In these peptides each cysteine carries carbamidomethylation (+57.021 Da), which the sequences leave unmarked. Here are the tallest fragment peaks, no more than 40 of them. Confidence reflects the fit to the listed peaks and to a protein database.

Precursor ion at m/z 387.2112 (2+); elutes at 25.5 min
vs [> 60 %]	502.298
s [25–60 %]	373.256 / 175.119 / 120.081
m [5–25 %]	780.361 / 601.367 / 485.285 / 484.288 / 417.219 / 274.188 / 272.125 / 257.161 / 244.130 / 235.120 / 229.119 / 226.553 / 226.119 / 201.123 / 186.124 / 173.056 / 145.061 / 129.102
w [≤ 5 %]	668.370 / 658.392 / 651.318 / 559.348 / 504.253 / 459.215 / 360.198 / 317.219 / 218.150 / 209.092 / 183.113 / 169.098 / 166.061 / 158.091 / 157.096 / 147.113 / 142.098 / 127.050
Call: DGVEVVR
Probability correct: 0.99
Also possible: nothing close
Mods: none
Theoretical neutral mass: 772.4079 Da
Matched intensity: 69%
Backbone bonds with an ion: 6 of 6
Measured neutral mass: 772.408 Da
Marked peaks: 129.10 [int(GV-CO)], 145.06 [a2], 157.10 [int(GV)], 158.09 [y1-NH3], 173.06 [b2], 175.12 [y1], 201.12 [int(VE-CO)], 229.12 [int(VE)], 244.13 [a3], 257.16 [y2-NH3], 272.13 [b3], 274.19 [y2], 373.26 [y3], 484.29 [y4-H2O], 502.30 [y4], 601.37 [y5], 658.39 [y6]
Another precursor seems to contribute: FPHEFSGGQR, charge 3, m/z 387.85; its peaks: 360.20 [y3], 417.22 [y4], 504.25 [y5], 651.32 [y6], 780.36 [y7]

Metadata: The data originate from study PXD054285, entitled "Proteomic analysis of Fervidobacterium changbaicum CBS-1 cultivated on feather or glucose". The specimen is from Fervidobacterium changbaicum. Conditions of this sample: strain: CBS-1; genome: CP026721. The protease used was trypsin. Run on Orbitrap Exploris 480.